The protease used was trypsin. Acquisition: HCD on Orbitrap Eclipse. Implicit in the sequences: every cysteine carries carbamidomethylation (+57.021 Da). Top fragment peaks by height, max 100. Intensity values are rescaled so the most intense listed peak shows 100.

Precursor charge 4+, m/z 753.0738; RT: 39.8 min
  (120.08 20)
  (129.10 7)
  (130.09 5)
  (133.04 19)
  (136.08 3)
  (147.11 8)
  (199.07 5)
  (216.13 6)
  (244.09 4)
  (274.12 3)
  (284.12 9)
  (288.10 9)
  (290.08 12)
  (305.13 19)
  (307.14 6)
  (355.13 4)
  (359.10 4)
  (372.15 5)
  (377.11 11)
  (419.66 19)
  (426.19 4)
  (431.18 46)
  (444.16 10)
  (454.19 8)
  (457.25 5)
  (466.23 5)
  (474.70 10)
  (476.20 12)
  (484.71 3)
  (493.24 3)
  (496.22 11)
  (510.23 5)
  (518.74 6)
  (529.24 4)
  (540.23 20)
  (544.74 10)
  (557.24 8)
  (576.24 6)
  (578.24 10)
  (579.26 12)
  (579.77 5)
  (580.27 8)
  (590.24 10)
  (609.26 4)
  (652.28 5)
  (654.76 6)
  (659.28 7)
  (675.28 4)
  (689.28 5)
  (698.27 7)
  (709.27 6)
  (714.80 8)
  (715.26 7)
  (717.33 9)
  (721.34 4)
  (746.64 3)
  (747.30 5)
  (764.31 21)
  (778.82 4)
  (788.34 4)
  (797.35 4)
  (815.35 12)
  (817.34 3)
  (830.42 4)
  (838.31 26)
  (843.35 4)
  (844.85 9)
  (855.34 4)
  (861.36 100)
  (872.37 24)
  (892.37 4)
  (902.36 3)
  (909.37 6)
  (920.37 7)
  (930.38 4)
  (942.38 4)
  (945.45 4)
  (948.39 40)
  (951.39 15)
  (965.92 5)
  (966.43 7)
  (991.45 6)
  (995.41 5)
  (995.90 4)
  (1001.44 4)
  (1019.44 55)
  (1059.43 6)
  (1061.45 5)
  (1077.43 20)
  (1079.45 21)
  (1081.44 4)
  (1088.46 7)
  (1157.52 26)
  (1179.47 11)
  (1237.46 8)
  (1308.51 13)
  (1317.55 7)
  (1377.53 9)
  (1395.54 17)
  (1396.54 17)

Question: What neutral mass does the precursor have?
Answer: Subtract 1.00728 from the m/z and multiply the result by 4: 3008.266 Da.

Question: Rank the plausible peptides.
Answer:
1. HDHGDFEIQIENEQCPDDIHSSCVK 99%

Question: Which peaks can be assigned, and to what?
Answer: immonium F at 120.08, y1-H2O at 129.10, y1-NH3 at 130.09, immonium C(cam) at 133.04, y1 at 147.11, b3-H2O at 372.15, b7^2 at 419.66, b8^2 at 476.20, y4 at 493.24, b9^2 at 540.23, y10^2 at 579.26, y5 at 580.27, b11-H2O^2 at 652.28, y11^2 at 659.28, b6 at 709.27, y12-NH3^2 at 714.80, y6 at 717.33, y13-H2O^2 at 778.82, y7 at 830.42, b7 at 838.31, y14^2 at 844.85, y15^2 at 909.37, y8 at 945.45, b8 at 951.39, y16^2 at 965.92, y16^2 13C at 966.43, b9-H2O at 1061.45, b9 at 1079.45, b18-H2O^2 at 1081.44, y10 at 1157.52, y11 at 1317.55
Further peaks fit a co-eluting peptide: VGCHPTYGFCESPGECICK/3 at m/z 753.31, with y2 at 307.14, b4 at 454.19, b7 at 815.35, b8 at 872.37, b9 at 1019.44, b10 at 1179.47, b11 at 1308.51, b12 at 1395.54